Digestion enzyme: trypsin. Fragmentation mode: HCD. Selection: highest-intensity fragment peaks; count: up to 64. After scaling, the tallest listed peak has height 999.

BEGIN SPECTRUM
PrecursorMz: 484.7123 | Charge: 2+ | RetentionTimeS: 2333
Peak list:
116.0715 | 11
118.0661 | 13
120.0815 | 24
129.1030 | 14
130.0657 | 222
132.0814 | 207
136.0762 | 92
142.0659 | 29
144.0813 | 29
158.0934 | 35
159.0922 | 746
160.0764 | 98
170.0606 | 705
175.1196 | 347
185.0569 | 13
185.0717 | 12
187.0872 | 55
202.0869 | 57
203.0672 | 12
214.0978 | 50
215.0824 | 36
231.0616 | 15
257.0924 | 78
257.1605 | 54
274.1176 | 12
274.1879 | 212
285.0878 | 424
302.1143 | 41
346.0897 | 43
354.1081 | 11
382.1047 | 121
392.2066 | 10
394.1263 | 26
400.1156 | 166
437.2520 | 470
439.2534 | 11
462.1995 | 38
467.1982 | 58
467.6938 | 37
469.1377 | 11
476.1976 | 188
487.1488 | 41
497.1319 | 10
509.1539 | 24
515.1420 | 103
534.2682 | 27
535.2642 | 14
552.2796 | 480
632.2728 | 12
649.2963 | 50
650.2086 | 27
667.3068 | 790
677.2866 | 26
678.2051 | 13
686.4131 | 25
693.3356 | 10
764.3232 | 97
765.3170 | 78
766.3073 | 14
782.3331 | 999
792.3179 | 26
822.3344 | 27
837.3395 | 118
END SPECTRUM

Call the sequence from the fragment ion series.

Given a precursor m/z of 484.7123 and a charge of 2+, the neutral mass equals 967.410 Da.

y ladder (C-terminus first), start = water + proton (19.018):
y1 175.1196: +156.1018 = R
y2 274.1879: +99.0683 = V
y3 437.2520: +163.0641 = Y
y4 552.2796: +115.0276 = D
y5 667.3068: +115.0272 = D
y6 782.3331: +115.0263 = D
Subtracting the last y ion from MH+: 186.08 = W

WDDDYVR matches; calculated mass 967.404 Da.

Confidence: 0.99
Fragment ions: 175.1196 is y1; 274.1879 is y2; 437.2520 is y3; 552.2796 is y4; 667.3068 is y5; 782.3331 is y6; 302.1143 is b2; 158.0934 is y1-NH3; 257.1605 is y2-NH3; 534.2682 is y4-H2O; 649.2963 is y5-H2O; 764.3232 is y6-H2O; 274.1176 is a2; 476.1976 is precursor-NH3++; 203.0672 is int(DD-CO); 231.0616 is int(DD); 346.0897 is int(DDD); 394.1263 is int(DDY); 509.1539 is int(DDDY); 136.0762 is immonium Y; 159.0922 is immonium W